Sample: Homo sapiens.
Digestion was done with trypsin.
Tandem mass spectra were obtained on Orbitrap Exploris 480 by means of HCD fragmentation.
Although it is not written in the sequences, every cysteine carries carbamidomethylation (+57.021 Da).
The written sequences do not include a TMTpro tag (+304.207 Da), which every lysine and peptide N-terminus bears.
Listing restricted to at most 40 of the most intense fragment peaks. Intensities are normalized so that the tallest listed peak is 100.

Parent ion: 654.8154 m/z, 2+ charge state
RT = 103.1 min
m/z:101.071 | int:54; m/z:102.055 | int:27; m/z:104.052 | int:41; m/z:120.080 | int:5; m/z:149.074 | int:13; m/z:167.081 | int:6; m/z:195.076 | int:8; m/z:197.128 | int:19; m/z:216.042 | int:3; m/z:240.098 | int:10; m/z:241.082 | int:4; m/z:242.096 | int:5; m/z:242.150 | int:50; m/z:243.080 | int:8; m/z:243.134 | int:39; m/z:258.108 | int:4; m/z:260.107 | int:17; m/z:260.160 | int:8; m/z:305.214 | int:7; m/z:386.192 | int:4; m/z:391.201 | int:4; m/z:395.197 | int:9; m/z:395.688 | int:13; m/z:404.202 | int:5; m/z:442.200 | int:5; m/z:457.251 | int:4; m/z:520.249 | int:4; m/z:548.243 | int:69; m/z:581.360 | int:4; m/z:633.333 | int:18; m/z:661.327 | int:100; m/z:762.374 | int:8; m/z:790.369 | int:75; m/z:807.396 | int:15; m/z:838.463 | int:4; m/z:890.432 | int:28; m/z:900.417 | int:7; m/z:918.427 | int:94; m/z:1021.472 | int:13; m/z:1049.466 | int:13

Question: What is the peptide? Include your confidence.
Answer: Y[+79.9663]LEQMQI, 0.99

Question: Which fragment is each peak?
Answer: imm. Q at 101.071, imm. E at 102.055, imm. M at 104.052, imm. Y(ph) at 216.042, EQ-H2O internal at 240.098, y2-H2O at 242.150, y2-NH3 at 243.134, EQ internal at 258.108, QM internal at 260.107, y2 at 260.160, whole tag at 305.214, y3 at 391.201, a1 at 520.249, b1 at 548.243, a2 at 633.333, b2 at 661.327, a3 at 762.374, b3 at 790.369, a4 at 890.432, b4-H2O at 900.417, b4 at 918.427, a5 at 1021.472, b5 at 1049.466

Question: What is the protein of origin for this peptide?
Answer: Amyloid beta precursor like protein 2 (APLP2, Q06481), residues 757 to 763.

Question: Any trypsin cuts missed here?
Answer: Zero missed sites.